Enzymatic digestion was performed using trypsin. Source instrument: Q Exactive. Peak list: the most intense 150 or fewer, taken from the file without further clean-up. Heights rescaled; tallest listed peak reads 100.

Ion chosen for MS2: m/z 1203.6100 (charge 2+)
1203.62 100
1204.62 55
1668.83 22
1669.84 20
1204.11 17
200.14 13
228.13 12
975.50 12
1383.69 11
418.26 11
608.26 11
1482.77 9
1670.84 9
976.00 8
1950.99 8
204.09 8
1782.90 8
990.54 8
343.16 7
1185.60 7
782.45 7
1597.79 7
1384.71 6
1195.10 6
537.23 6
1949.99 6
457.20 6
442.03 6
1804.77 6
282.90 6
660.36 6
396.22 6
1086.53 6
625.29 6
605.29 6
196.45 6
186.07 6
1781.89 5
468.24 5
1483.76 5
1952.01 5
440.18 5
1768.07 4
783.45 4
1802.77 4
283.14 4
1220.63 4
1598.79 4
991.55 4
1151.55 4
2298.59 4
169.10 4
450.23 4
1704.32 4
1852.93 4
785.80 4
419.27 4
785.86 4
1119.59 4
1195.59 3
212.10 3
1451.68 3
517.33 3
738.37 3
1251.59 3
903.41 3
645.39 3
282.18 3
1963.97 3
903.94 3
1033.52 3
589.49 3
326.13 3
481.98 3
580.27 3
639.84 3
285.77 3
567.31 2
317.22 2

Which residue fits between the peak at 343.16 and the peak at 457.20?
For a gap of 114.04, the match is asparagine (N), with residue mass 114.04.

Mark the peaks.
[(317.22, "y3"), (418.26, "y4"), (517.33, "y5"), (645.39, "y6"), (782.45, "y7"), (990.54, "y9"), (1119.59, "y10"), (1220.63, "y11"), (1383.69, "y12"), (1482.77, "y13"), (1597.79, "y14"), (1668.83, "y15"), (1781.89, "y16"), (1852.93, "y17"), (1949.99, "y18"), (975.50, "y18(2+)"), (228.13, "b2"), (343.16, "b3"), (457.20, "b4"), (625.29, "b6"), (738.37, "b7"), (326.13, "b3-NH3"), (440.18, "b4-NH3"), (537.23, "b5-NH3"), (608.26, "b6-NH3"), (1086.53, "b20-NH3(2+)"), (200.14, "a2"), (1195.10, "parent-NH3(2+)"), (169.10, "PA internal"), (212.10, "NP internal"), (282.18, "PAI internal"), (283.14, "NPA internal"), (396.22, "NPAI internal"), (468.24, "PAIAD internal"), (567.31, "PAIADV internal"), (419.27, "y4 M+1"), (783.45, "y7 M+1"), (976.00, "y18(2+) M+1"), (991.55, "y9 M+1"), (1195.59, "parent-NH3(2+) M+1"), (1384.71, "y12 M+1"), (1483.76, "y13 M+1"), (1598.79, "y14 M+1"), (1669.84, "y15 M+1"), (1670.84, "y15 M+2"), (1782.90, "y16 M+1"), (1950.99, "y18 M+1")]

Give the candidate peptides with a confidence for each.
  NIDNPAIADVYTEHAHQVTVAK (0.99)

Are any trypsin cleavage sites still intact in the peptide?
No missed cleavages.

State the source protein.
WD repeat domain 1 (WDR1, A0A671UFB5), residues 45 to 66.